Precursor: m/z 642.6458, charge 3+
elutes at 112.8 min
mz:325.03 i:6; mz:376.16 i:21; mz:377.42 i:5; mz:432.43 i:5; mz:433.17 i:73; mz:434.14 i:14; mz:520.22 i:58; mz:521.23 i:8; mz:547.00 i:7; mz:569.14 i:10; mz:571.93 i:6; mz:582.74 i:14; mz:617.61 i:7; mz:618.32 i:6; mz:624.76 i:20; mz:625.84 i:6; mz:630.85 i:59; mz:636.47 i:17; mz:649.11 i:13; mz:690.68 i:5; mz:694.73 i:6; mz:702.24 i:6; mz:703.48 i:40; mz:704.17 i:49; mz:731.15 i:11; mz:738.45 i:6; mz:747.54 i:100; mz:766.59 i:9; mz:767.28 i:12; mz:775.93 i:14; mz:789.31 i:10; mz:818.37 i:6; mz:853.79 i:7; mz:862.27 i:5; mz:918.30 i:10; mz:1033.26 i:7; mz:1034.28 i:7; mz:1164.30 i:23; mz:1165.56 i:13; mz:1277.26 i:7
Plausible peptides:
  TTTNEELEDMLESGK(tmt), probability 99%
Elemental formula: C76[13C]4H133N18[15N]O33S
Error: +0.9 ppm
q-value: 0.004
Explained peaks:
- 747.54: b13^2
- 433.17: y2
- 520.22: y3
- 704.17: b12^2
- 1164.30: b10
- 376.16: y1
- 636.47: precursor-H2O^3
- 582.74: b10^2
- 775.93: b14^2
- 434.14: y2 M+1
- 649.11: y4
- 918.30: b8
- 569.14: y8^2
- 789.31: b7
- 766.59: b14-H2O^2
- 521.23: y3 M+1
- 1033.26: b9
- 1277.26: b11
- 547.00: b5
- 325.03: y4^2
- 738.45: b13-H2O^2
- 694.73: b12-H2O^2
- 862.27: y13^2
- 690.68: y10^2

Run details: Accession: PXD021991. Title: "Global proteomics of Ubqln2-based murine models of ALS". Species in the dataset: Homo sapiens and Mus musculus. The peptides come from proteins digested with trypsin. Fragmentation was carried out by CID. Fragments were measured at unit resolution, so match them within 0.5 m/z.